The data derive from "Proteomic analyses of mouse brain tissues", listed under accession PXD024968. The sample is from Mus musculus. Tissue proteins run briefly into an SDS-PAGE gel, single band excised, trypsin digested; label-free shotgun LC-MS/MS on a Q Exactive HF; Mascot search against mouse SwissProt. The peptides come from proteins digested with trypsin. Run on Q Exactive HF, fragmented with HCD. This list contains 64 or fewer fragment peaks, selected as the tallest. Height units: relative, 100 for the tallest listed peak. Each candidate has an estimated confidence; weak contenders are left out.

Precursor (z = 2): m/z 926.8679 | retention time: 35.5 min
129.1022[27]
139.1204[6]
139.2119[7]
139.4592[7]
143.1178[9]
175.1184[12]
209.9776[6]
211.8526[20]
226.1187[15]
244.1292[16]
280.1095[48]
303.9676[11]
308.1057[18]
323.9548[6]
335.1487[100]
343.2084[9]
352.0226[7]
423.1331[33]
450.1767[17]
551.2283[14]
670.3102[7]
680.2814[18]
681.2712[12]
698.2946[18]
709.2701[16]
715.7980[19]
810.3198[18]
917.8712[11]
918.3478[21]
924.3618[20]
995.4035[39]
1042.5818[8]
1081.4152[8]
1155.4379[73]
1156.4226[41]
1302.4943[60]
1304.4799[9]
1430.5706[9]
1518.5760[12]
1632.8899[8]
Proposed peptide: C[Carbamidomethyl]FDKFC[Carbamidomethyl]ANTC[Carbamidomethyl]VDC[Carbamidomethyl]R 99%
Monoisotopic mass: 1851.7161 Da
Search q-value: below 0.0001
Source protein: Four and a half LIM domains protein 1 (Fhl1, P97447)
Protein positions: 31-44
Species: Mus musculus
Measured neutral mass: 1851.721 Da
Order taken from the database: C1-F2
Peak assignments: y1 175.1184 | y2 335.1487 | y3 450.1767 | y5 709.2701 | y6 810.3198 | y7 924.3618 | y8 995.4035 | y9 1155.4379 | y10 1302.4943 | y11 1430.5706 | y11^2 715.7980 | b2 308.1057 | b3 423.1331 | b4 551.2283 | b5 698.2946 | b10 1304.4799 | b12 1518.5760 | b5-18 680.2814 | b5-17 681.2712 | a2 280.1095 | p-18^2 917.8712 | p-17^2 918.3478 | internal-DK 244.1292